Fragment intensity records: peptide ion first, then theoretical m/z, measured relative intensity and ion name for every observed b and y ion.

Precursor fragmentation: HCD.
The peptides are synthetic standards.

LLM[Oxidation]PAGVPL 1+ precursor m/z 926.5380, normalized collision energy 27
229.155(30) y2
374.211(100) b3
542.301(50) b5
553.334(190) y6
599.322(80) b6
698.391(1000) b7
700.370(30) y7

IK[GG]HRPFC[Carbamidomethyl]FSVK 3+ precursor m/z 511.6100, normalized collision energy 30
147.113(250) y1
246.181(50) y2
325.198(60) b4(2+)
333.213(20) y3
356.229(60) b2
442.720(50) y7(2+)
480.282(20) y4
520.771(110) y8(2+)
527.274(90) b7(2+)
589.300(1000) y9(2+)
600.808(130) b8(2+)
640.312(20) y5
644.324(270) b9(2+)
649.389(40) b4
693.859(80) b10(2+)
710.369(530) y10(2+)
787.381(10) y6
884.433(100) y7
1287.641(10) b9

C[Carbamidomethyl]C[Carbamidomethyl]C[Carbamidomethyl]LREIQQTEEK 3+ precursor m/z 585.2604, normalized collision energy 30
147.113(240) y1
276.155(280) y2
321.069(210) b2
375.646(70) b5(2+)
405.198(60) y3
440.167(300) b6(2+)
481.099(80) b3
496.709(60) b7(2+)
506.246(210) y4
560.738(110) b8(2+)
580.799(260) y9(2+)
624.768(80) b9(2+)
634.304(190) y5
637.341(340) y10(2+)
717.356(1000) y11(2+)
762.363(220) y6
797.372(630) y12(2+)
875.447(50) y7
879.327(170) b6
992.411(130) b7
1004.490(60) y8
1120.470(80) b8